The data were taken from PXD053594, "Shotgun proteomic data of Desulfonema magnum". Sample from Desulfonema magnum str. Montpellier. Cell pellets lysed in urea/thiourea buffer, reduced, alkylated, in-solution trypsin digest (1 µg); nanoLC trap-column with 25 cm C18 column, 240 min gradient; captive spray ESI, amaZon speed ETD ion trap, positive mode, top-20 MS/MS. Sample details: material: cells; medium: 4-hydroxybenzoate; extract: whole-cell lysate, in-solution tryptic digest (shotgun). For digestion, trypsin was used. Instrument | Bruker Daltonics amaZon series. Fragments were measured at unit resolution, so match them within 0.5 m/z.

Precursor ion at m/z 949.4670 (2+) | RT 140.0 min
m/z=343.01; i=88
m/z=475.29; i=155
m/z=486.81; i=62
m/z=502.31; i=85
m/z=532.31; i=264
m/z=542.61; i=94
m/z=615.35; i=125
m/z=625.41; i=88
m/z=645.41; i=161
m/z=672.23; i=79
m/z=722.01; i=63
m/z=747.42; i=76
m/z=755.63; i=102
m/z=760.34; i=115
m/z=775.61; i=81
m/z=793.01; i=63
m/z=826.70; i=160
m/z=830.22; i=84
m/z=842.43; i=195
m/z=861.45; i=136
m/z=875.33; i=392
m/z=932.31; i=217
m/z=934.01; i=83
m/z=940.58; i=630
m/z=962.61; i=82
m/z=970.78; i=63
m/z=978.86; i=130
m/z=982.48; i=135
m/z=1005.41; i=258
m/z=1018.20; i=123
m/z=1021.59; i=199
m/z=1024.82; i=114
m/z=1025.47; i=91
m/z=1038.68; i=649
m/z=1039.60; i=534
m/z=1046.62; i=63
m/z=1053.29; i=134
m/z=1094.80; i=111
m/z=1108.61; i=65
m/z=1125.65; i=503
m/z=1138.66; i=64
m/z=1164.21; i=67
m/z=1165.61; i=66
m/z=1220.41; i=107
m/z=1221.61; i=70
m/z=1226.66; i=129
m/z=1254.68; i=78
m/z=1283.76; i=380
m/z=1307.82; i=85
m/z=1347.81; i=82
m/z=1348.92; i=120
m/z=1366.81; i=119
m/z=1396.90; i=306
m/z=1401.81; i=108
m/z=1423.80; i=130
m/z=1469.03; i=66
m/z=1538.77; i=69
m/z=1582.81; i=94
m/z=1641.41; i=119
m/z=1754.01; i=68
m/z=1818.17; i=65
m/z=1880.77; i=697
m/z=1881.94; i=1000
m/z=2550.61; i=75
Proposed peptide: MDLAALGTSYDDLGGTGLK
Estimated confidence: confident, 99%
Mods: none; Theoretical neutral mass: 1896.9139 Da; Precursor error: +2.9 ppm; Intensity explained: 53%; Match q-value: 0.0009; Taxon: Desulfonema magnum
Matched peaks:
m/z=343.01; i=88; ion=unknown
m/z=475.29; i=155; ion=y5
m/z=486.81; i=62; ion=unknown
m/z=502.31; i=85; ion=b5
m/z=532.31; i=264; ion=y6
m/z=542.61; i=94; ion=unknown
m/z=615.35; i=125; ion=b6
m/z=625.41; i=88; ion=unknown
m/z=645.41; i=161; ion=y7
m/z=672.23; i=79; ion=b7
m/z=722.01; i=63; ion=unknown
m/z=747.42; i=76; ion=unknown
m/z=755.63; i=102; ion=b8-H2O
m/z=760.34; i=115; ion=y8
m/z=775.61; i=81; ion=unknown
m/z=793.01; i=63; ion=unknown
m/z=826.70; i=160; ion=y17^2+
m/z=830.22; i=84; ion=unknown
m/z=842.43; i=195; ion=b9-H2O
m/z=861.45; i=136; ion=unknown
m/z=875.33; i=392; ion=y9
m/z=932.31; i=217; ion=unknown
m/z=934.01; i=83; ion=unknown
m/z=940.58; i=630; ion=prec-H2O^2+
m/z=962.61; i=82; ion=unknown
m/z=970.78; i=63; ion=unknown
m/z=978.86; i=130; ion=unknown
m/z=982.48; i=135; ion=unknown
m/z=1005.41; i=258; ion=b10-H2O
m/z=1018.20; i=123; ion=unknown
m/z=1021.59; i=199; ion=y10-NH3
m/z=1024.82; i=114; ion=unknown
m/z=1025.47; i=91; ion=unknown
m/z=1038.68; i=649; ion=y10
m/z=1039.60; i=534; ion=y10 isotope
m/z=1046.62; i=63; ion=unknown
m/z=1053.29; i=134; ion=unknown
m/z=1094.80; i=111; ion=unknown
m/z=1108.61; i=65; ion=y11-NH3
m/z=1125.65; i=503; ion=y11
m/z=1138.66; i=64; ion=b11
m/z=1164.21; i=67; ion=unknown
m/z=1165.61; i=66; ion=unknown
m/z=1220.41; i=107; ion=unknown
m/z=1221.61; i=70; ion=unknown
m/z=1226.66; i=129; ion=y12
m/z=1254.68; i=78; ion=unknown
m/z=1283.76; i=380; ion=y13
m/z=1307.82; i=85; ion=unknown
m/z=1347.81; i=82; ion=unknown
m/z=1348.92; i=120; ion=unknown
m/z=1366.81; i=119; ion=b13
m/z=1396.90; i=306; ion=y14
m/z=1401.81; i=108; ion=unknown
m/z=1423.80; i=130; ion=b14
m/z=1469.03; i=66; ion=unknown
m/z=1538.77; i=69; ion=y16
m/z=1582.81; i=94; ion=unknown
m/z=1641.41; i=119; ion=unknown
m/z=1754.01; i=68; ion=unknown
m/z=1818.17; i=65; ion=unknown
m/z=1880.77; i=697; ion=unknown
m/z=1881.94; i=1000; ion=unknown
m/z=2550.61; i=75; ion=unknown